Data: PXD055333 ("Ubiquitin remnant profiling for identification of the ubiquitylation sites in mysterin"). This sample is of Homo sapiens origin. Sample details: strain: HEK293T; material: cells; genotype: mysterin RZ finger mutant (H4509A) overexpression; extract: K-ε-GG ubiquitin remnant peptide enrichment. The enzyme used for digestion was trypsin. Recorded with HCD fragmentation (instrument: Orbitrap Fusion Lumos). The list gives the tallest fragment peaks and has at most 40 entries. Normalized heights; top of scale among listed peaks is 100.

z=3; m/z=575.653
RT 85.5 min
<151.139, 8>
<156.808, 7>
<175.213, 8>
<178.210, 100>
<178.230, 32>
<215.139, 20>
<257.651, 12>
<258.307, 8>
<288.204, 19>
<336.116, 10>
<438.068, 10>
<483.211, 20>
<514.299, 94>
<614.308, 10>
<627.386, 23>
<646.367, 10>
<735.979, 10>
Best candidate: EIEELK(gg)ELLPEIR
Confidence: fairly high
Other candidates: none found
PTMs: a diglycine remnant of ubiquitin on K6; Elemental formula: C76H129N19O26; Explained intensity: 49%; Protein match: Nuclear autoantigenic sperm protein (NASP, P49321); Measured neutral mass: 1723.937 Da
Ions assigned:
y4	514.299
y5	627.386
a2	215.139
b4-H2O	483.211
y2	288.204
y4^2	257.651
b5	614.308